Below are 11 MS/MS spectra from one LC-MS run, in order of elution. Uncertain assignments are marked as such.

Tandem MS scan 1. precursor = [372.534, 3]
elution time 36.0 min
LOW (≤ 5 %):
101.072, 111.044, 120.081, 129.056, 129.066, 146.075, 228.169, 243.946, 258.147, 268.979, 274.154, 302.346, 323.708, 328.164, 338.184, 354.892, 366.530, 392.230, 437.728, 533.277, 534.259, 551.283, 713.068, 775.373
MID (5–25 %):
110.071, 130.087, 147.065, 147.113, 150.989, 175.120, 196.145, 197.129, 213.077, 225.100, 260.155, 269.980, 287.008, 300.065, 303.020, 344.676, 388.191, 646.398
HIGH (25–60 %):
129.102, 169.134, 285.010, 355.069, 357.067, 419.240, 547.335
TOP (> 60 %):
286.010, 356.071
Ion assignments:
mz,ion
101.072,a1
110.071,imm. H
120.081,imm. F
129.102,y1-H2O
130.087,y1-NH3
147.113,y1
258.147,y2-H2O
274.154,b5-H2O^2+
338.184,b6-H2O^2+
344.676,y5^2+
366.530,precursor-H2O^3+
388.191,y6^2+
437.728,y7^2+
533.277,y4-H2O
534.259,y4-NH3
551.283,y4
775.373,y6
Candidates, best first:
* QIVSHQFEK: good, 90%
Matched intensity: 18%
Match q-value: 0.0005
Protein: Dynamin-like GTPase MGM1, mitochondrial (MGM1, P32266)

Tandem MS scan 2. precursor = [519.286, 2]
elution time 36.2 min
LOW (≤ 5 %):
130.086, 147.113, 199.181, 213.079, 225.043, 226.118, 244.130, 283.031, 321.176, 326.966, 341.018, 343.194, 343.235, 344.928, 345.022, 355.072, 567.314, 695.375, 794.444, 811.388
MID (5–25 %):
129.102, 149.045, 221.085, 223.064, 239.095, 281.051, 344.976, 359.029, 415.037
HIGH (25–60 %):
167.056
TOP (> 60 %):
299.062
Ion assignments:
mz,ion
129.102,y1-H2O
130.086,y1-NH3
147.113,y1
226.118,b2-H2O
244.130,b2
321.176,y3
343.194,b3
567.314,y5
695.375,y6
794.444,y7
Candidates, best first:
* DKVQFVSSK: good, 90%
Matched intensity: 9%
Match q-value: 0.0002
Protein: Protein FMP52, mitochondrial (FMP52, P40008)

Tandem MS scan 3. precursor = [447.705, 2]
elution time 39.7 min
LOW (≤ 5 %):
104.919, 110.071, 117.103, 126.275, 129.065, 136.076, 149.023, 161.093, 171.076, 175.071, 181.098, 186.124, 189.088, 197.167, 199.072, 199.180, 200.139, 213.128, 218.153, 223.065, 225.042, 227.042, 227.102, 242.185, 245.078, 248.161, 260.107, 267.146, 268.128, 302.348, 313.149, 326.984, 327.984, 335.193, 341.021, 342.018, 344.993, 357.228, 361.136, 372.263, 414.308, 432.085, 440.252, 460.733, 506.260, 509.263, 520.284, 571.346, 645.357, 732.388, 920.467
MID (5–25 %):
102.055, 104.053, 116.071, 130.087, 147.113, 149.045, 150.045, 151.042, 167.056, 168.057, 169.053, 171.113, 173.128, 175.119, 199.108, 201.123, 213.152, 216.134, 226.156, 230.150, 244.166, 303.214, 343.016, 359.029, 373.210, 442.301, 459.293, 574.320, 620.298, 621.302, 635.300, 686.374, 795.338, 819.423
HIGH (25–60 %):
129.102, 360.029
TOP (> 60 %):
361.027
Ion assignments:
mz,ion
102.055,imm. E
129.102,y1-H2O
130.087,y1-NH3
147.113,y1
260.107,b2
373.210,y3
520.284,y4
635.300,y5
795.338,y6
Candidates, best first:
* VC[Carbamidomethyl]DFPEK: good, 85%
Matched intensity: 17%
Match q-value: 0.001
Protein: Mitochondrial RNase P subunit (RPM2, A6ZLX6)
Likely also present: KLSIEDSPTSSADSKPK [z=4] - b2 242.185, y2 244.166, y3 372.263, b4 442.301, y4 459.293, b5 571.346, y5 574.320, y6 645.357, b6 686.374, y7 732.388, y8 819.423, y9 920.467

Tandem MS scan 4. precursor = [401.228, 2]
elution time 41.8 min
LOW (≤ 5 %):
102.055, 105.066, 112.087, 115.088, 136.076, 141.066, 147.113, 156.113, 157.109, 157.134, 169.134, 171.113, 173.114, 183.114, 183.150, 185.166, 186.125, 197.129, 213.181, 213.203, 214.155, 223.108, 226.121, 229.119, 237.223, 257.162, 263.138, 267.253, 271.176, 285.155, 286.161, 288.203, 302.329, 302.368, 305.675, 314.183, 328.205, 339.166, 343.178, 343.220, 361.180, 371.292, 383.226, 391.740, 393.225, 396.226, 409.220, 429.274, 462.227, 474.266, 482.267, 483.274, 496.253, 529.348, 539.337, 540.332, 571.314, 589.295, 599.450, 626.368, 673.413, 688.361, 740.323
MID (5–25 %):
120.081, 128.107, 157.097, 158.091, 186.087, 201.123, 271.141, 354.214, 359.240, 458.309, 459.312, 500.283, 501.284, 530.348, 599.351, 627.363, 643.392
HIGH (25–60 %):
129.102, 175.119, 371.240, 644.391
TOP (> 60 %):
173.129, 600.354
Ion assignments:
mz,ion
112.087,imm. R-NH3
157.109,y1-H2O
158.091,y1-NH3
175.119,y1
185.166,a2
271.176,y2-NH3
288.203,y2
359.240,y3
474.266,y4
589.295,y5
688.361,y6
Candidates, best first:
* IVDDALR: good, 90%
Matched intensity: 12%
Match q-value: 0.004
Protein: Acetyl-coenzyme A synthetase 1 (ACS1, Q01574)

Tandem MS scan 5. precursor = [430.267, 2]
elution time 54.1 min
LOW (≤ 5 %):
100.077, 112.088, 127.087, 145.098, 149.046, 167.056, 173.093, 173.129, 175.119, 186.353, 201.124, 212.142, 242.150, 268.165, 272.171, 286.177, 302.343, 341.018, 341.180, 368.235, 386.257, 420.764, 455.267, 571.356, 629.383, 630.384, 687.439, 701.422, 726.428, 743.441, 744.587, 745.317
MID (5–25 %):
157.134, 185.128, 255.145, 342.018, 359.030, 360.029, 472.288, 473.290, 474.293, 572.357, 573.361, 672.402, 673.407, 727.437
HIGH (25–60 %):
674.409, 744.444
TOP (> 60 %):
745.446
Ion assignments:
mz,ion
145.098,a2
173.093,b2
268.165,b3-H2O
286.177,b3
687.439,y6
Candidates, best first:
* ATLLQSVK: tentative, 40%

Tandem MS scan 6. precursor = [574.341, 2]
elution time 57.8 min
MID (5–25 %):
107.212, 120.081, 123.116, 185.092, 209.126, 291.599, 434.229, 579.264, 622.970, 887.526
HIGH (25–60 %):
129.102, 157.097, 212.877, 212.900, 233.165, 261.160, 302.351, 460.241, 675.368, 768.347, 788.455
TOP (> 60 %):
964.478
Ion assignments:
mz,ion
120.081,imm. F
129.102,y1-H2O
233.165,a2
261.160,b2
460.241,y4
675.368,y6
788.455,y7
887.526,y8
Candidates, best first:
* LFVLSKPESK: good, 90%
Matched intensity: 42%
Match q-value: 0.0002
Protein: ATP-dependent permease MDL1, mitochondrial (MDL1, P33310)

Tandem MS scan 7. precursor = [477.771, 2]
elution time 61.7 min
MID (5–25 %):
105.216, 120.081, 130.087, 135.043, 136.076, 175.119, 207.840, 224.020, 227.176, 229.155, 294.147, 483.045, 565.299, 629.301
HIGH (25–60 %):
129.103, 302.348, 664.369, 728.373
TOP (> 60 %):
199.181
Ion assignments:
mz,ion
120.081,imm. F
129.103,y1-H2O
130.087,y1-NH3
199.181,a2
227.176,b2
294.147,y2
565.299,y5-CH4SO
629.301,y5
664.369,y6-CH4SO
728.373,y6
Candidates, best first:
* LIVSTFM[Oxidation]K: good, 90%
Matched intensity: 69%
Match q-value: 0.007
Protein: Protein SOV1, mitochondrial (SOV1, Q04748)

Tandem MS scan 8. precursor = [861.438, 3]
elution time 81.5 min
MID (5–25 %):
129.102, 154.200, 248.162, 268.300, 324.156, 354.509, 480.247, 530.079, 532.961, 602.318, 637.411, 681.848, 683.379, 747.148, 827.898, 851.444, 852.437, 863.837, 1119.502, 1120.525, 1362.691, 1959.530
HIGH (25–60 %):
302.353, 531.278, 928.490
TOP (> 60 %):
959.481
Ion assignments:
mz,ion
129.102,y1-H2O
248.162,y2
324.156,int(PPE)
480.247,y9^2+
531.278,y5
602.318,y6
637.411,b6
827.898,y15^2+
852.437,b16-NH3^2+
928.490,b9
959.481,y9
1119.502,y10
Candidates, best first:
* KLGPLQGSM[Oxidation]PPELVC[Carbamidomethyl]PPYAPGETK: good, 90%
Matched intensity: 61%
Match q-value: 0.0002
Protein: L-lactate dehydrogenase (cytochrome) (CYB2, P00175)

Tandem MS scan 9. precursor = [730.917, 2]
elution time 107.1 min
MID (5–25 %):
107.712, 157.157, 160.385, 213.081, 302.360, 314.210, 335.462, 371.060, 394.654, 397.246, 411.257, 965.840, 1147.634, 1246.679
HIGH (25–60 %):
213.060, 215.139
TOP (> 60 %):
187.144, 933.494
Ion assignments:
mz,ion
187.144,a2
215.139,b2
314.210,b3
397.246,b4-H2O
933.494,y7
1147.634,y9
1246.679,y10
Candidates, best first:
* TLVTLPFSIWQR: good, 90%
Matched intensity: 67%
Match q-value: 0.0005
Protein: Cytochrome c oxidase assembly protein COX18, mitochondrial (COX18, P53239)

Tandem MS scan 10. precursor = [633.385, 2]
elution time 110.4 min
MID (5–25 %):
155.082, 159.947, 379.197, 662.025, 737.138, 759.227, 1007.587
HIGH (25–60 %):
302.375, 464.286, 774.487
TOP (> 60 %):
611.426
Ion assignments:
mz,ion
155.082,int(GP)
379.197,b4
611.426,y5
774.487,y6
Candidates, best first:
* [Gln->pyro-Glu]-QLGPLYPILLR: good, 90%
Matched intensity: 49%
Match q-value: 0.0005
Protein: Cytochrome c mitochondrial import factor CYC2 (CYC2, P38909)

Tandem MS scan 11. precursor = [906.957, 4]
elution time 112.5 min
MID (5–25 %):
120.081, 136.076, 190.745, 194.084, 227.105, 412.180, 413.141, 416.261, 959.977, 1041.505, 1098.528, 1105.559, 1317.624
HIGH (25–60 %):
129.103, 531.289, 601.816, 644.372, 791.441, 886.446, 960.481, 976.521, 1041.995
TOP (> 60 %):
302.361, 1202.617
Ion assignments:
mz,ion
120.081,imm. F
136.076,imm. Y
412.180,int(PEGQ)
416.261,y4
531.289,y5
601.816,y11^2+
644.372,y6
791.441,y7
886.446,b15^2+
959.977,b16^2+
960.481,b16^2+ M+1
976.521,y9
1041.505,b17^2+
1105.559,y10
1202.617,y11
Candidates, best first:
* DVKPNQDYLVDHSIFFYLIDPEGQFIDALGR: good, 90%
Matched intensity: 64%
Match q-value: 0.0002
Protein: Protein SCO2, mitochondrial (SCO2, P38072)

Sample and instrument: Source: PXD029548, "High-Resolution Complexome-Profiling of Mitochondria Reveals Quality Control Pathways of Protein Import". The sample comes from Saccharomyces cerevisiae. Experimental condition: material: isolated mitochondria; extract: digitonin-solubilised protein complexes, blue native gel slice; fraction: gel slice 113. The digest was prepared with trypsin. The data come from Orbitrap Exploris 480.